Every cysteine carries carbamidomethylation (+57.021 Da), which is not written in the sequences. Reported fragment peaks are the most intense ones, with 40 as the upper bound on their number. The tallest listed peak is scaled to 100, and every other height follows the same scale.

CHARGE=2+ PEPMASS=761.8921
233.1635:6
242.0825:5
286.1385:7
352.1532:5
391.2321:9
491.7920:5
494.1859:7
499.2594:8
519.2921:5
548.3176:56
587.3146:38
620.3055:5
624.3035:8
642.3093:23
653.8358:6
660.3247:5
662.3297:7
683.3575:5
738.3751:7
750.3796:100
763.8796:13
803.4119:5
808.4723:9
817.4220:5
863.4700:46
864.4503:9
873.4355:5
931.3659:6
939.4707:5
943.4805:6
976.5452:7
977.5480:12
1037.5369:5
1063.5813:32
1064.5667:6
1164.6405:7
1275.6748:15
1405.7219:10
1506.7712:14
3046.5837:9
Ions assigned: 587.3146: y_5, 642.3093: b_6-H2O, 660.3247: b_6, 750.3796: y_6, 863.4700: y_7, 976.5452: y_8, 1063.5813: y_9, 1164.6405: y_10, 1275.6748: y_11-NH3
Best hit: TEQTSLLYPEVSR
Conf.: confident, 99%
PTMs: none; Theoretical neutral mass: 1521.7675 Da; Cleavages seen: 6 of 12; Measured neutral mass: 1521.770 Da; Termini: one end was not made by the enzyme; Order not fixed by the main ion series: T1-Q3, P9-R13

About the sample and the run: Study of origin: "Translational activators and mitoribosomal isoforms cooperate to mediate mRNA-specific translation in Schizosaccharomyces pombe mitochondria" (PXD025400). Origin (species): Schizosaccharomyces pombe 927. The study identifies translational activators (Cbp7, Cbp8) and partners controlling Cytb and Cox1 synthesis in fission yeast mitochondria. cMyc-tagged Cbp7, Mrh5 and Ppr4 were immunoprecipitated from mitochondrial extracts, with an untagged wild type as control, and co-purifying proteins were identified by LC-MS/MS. The sample: material: mitochondria; extract: anti-cMyc immunoprecipitate. The proteins underwent trypsin digestion. Spectra were acquired on timsTOF Pro.